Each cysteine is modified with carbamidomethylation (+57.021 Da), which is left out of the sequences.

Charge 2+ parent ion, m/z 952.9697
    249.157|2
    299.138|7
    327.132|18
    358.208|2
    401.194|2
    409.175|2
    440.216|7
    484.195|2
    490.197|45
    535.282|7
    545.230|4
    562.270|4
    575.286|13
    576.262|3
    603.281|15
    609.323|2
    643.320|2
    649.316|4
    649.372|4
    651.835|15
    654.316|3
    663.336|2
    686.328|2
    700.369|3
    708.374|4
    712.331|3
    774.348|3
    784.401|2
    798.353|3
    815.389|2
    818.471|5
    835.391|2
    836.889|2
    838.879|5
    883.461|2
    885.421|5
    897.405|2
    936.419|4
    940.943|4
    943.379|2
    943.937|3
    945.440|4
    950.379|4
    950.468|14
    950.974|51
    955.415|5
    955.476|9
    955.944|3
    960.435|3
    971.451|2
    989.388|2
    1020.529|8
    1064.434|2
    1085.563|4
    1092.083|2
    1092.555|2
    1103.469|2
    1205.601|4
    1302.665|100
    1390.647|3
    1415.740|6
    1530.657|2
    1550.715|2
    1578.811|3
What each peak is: 299.138 (a2), 327.132 (b2), 440.216 (internal YYL), 490.197 (b3), 535.282 (y5), 575.286 (a4), 603.281 (b4), 643.320 (y13-NH3++), 651.835 (y13++), 708.374 (y14++), 818.471 (y8), 885.421 (b7), 955.415 (b8-NH3), 1020.529 (y10), 1205.601 (y12), 1302.665 (y13), 1415.740 (y14), 1578.811 (y15)
Suggested sequence: YYYLPNASDAVISATTR [90%]
Modifications: none
Formula: C86H129N21O28
Matched intensity: 58%
Backbone bonds with an ion: 7 of 16
Residues the ladder does not order: N6-A7, S8-D9, A10-I12, S13-R17

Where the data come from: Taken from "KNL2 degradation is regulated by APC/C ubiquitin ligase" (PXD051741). The sample derives from Arabidopsis thaliana. Sample conditions: extract: IgG bead affinity purification, in-gel tryptic digest. Digestion protease: trypsin. MS used: maXis.